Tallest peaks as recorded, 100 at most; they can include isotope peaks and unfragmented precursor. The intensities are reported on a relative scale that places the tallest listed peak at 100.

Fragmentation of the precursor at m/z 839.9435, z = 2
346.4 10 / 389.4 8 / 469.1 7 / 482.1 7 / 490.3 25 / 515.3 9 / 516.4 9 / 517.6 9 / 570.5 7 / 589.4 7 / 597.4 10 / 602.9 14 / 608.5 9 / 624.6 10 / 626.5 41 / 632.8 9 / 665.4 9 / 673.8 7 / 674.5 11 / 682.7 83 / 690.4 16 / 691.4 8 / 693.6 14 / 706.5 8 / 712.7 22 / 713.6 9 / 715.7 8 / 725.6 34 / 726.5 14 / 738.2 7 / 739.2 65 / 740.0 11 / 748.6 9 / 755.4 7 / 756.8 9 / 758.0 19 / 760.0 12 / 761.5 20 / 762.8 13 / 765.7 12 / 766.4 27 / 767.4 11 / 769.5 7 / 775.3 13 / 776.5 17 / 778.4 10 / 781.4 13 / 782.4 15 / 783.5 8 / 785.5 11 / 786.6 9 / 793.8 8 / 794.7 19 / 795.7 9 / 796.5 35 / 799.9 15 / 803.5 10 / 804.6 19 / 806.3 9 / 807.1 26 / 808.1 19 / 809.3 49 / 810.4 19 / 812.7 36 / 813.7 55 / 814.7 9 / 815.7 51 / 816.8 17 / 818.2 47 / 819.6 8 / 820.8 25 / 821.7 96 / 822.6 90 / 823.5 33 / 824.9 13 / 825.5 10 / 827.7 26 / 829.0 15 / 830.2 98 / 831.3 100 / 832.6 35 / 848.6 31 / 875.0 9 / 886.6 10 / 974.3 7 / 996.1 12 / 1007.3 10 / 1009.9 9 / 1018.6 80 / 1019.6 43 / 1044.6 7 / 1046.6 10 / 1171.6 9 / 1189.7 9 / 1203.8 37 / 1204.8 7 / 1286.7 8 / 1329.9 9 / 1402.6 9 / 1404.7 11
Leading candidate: TTIC[Carbamidomethyl]GKGLSATVTGGQK (0.99)
Molecular formula: C69H123N21O25S
Calculated mass: 1677.8720 Da
Matched intensity: 27%
Protein match: Myelin proteolipid protein (Plp1, P60202)
Species: Mus musculus
Neutral mass: 1677.872 Da
Fragment ions: 389.4 y4, 490.3 y5, 515.3 b5-H2O, 589.4 y6, 682.7 y14²⁺, 690.4 y7, 691.4 y7 M+1, 739.2 y15²⁺, 761.5 y8, 831.3 parent-H2O²⁺, 848.6 y9, 1018.6 y11, 1019.6 y11 M+1, 1171.6 b12-H2O, 1189.7 b12, 1203.8 y13, 1204.8 y13 M+1, 1404.7 b15

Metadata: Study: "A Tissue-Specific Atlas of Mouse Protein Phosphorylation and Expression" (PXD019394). The sample was taken from Mus musculus. Recorded for this sample: run type: fraction series; material: brain; extract: whole proteome, in-gel tryptic digest; fraction: 11. Digestion protease: trypsin. Run on LTQ Orbitrap, fragmented with CID. Fragment masses are of low resolution, good to about 0.5 m/z.